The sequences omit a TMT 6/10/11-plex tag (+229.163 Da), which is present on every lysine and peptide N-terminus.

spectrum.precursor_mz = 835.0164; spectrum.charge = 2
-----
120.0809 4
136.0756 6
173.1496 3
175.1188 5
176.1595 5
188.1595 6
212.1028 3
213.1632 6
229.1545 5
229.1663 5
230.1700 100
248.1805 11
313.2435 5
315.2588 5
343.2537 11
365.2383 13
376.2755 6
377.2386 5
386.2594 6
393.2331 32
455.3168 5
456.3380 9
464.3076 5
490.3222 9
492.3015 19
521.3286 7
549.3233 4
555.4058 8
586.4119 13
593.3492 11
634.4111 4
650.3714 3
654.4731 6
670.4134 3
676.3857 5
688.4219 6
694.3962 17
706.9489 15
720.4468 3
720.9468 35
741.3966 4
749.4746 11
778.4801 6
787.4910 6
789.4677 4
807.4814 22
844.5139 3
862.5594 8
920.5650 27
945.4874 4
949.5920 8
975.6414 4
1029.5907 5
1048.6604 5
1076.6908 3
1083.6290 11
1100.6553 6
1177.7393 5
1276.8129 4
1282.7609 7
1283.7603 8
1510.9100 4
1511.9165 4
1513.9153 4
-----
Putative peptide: YVTTLLYKPI (firm, 99%)
Modifications: only the fixed ones; Chemical formula: C76[13C]8H135N13[15N]2O19; Error: -5.1 ppm; Matched intensity: 63%; Measured neutral mass: 1668.018 Da
Matched peaks:
-----
120.0809 4 unassigned
136.0756 6 Y immonium
173.1496 3 unassigned
175.1188 5 unassigned
176.1595 5 unassigned
188.1595 6 unassigned
212.1028 3 unassigned
213.1632 6 unassigned
229.1545 5 y2+
229.1663 5 unassigned
230.1700 100 whole tag
248.1805 11 unassigned
313.2435 5 unassigned
315.2588 5 unassigned
343.2537 11 unassigned
365.2383 13 a1+
376.2755 6 unassigned
377.2386 5 unassigned
386.2594 6 unassigned
393.2331 32 b1+
455.3168 5 KP internal
456.3380 9 unassigned
464.3076 5 a2+
490.3222 9 unassigned
492.3015 19 b2+
521.3286 7 YK internal
549.3233 4 unassigned
555.4058 8 unassigned
586.4119 13 y3+
593.3492 11 b3+
634.4111 4 LYK internal
650.3714 3 unassigned
654.4731 6 unassigned
670.4134 3 unassigned
676.3857 5 b4-H2O+
688.4219 6 unassigned
694.3962 17 b4+
706.9489 15 unassigned
720.4468 3 unassigned
720.9468 35 b8++
741.3966 4 unassigned
749.4746 11 y4+
778.4801 6 unassigned
787.4910 6 unassigned
789.4677 4 b5-H2O+
807.4814 22 b5+
844.5139 3 unassigned
862.5594 8 y5+
920.5650 27 b6+
945.4874 4 unassigned
949.5920 8 unassigned
975.6414 4 y6+
1029.5907 5 unassigned
1048.6604 5 unassigned
1076.6908 3 y7+
1083.6290 11 b7+
1100.6553 6 unassigned
1177.7393 5 y8+
1276.8129 4 y9+
1282.7609 7 unassigned
1283.7603 8 unassigned
1510.9100 4 unassigned
1511.9165 4 unassigned
1513.9153 4 unassigned
-----

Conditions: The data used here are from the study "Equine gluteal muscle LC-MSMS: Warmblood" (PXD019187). Sample origin: Equus caballus. Recorded for this sample: strain: Warmblood; material: gluteus medius muscle; mixed groups: myofibrillar myopathy and control horses in one TMT10 set; extract: RIPA buffer protein extract, tryptic peptides. Protease used: trypsin. Analysis was carried out on Q Exactive HF.